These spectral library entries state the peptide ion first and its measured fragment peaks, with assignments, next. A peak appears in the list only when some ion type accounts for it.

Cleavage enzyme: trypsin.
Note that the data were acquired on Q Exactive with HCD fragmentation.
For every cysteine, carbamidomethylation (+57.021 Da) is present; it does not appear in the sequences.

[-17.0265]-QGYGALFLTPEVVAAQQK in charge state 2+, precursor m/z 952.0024
147.113: 11.36 y1, 258.145: 9.39 y2-NH3, 326.170: 12.36 int PEV, 332.124: 16.85 b3, 386.203: 9.51 y3-NH3, 389.145: 99.66 b4, 432.187: 21.42 a5, 460.182: 100.00 b5, 474.268: 17.82 y4, 545.301: 24.80 y5,
573.266: 34.42 b6, 644.380: 8.82 y6, 969.539: 47.85 y9, 1070.588: 22.89 y10, 1183.657: 12.41 y11
Confidence in the match: very high

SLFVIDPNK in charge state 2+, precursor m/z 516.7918
72.081: 20.06 imm(V), 84.081: 8.63 imm(K-NH3), 86.097: 100.00 imm(L/I), 87.056: 4.18 imm(N), 120.081: 46.70 imm(F), 129.102: 16.75 y1-H2O, 130.087: 6.63 y1-NH3, 147.113: 10.97 y1, 173.128: 59.38 a2, 201.123: 17.33 b2,
212.103: 8.40 int PN, 213.086: 2.62 int DP, 219.149: 14.31 int FV-CO, 247.144: 7.48 int FV, 261.155: 7.60 y2, 340.197: 2.27 y3-H2O, 341.181: 4.25 y3-NH3, 348.191: 5.00 b3, 358.208: 45.39 y3, 473.233: 5.44 y4,
586.322: 8.67 y5, 685.388: 7.51 y6, 832.452: 6.30 y7
Confidence in the match: very high

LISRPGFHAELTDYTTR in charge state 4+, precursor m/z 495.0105
136.076: 100.00 imm(Y), 155.081: 8.29 int PG, 158.092: 11.46 y1-NH3, 175.119: 47.97 y1, 187.144: 13.35 int LT-CO, 199.180: 31.42 a2, 201.086: 8.16 int AE, 215.138: 10.47 int LT, 227.176: 8.58 b2, 243.134: 5.94 int EL,
259.139: 9.39 y2-NH3, 276.166: 19.67 y2, 377.216: 59.03 y3, 398.213: 5.84 int SRPG, 454.758: 28.15 b8(2+), 490.278: 26.98 b9(2+), 522.264: 9.69 y4-H2O, 540.279: 44.41 y4, 554.798: 37.82 b10(2+), 611.339: 8.98 b11(2+),
637.293: 7.95 y5-H2O, 652.856: 8.23 b12-H2O(2+), 655.305: 21.11 y5, 719.372: 6.45 b13(2+), 738.339: 5.76 y6-H2O, 743.458: 5.20 a7, 756.349: 12.32 y6, 771.450: 20.85 b7, 869.429: 5.78 y7, 908.508: 15.04 b8
Confidence in the match: very high